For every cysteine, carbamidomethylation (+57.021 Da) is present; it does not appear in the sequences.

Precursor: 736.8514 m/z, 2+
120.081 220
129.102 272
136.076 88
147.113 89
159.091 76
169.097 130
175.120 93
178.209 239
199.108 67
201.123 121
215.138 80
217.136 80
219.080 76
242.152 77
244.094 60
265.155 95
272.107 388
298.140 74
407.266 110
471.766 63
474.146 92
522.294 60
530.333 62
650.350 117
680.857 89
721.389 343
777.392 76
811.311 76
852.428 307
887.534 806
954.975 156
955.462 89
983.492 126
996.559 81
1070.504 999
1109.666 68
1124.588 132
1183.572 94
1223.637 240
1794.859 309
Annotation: 147.113: y1, 407.266: y3, 522.294: y4, 650.350: y6, 721.389: y7, 852.428: y8, 1070.504: y10, 129.102: y1-18, 272.107: b3-18, 244.094: internal GAD, 120.081: Imm-F
Putative peptide: ASMISMMAGADFIK (secure, 99%)
PTMs: none | Chemical formula: C63H105N15O19S3 | Monoisotopic mass: 1471.6873 Da | Precursor mass error: +0.6 ppm | Matched intensity: 43% | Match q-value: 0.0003 | Stretches of unproven order: A1-I4, S5-M6, G9-A10, F12-I13

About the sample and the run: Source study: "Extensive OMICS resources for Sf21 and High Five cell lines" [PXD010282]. Organisms in this study: Spodoptera frugiperda and Trichoplusia ni. Sample conditions: strain: High Five; material: cells; extract: tryptic peptides, high pH reversed-phase prefractionated; method: MaxQuant Andromeda peak list, HCD FTMS. The protein sample was treated with trypsin for digestion. Fragments with a clear isotope pattern were recalculated as singly charged ions.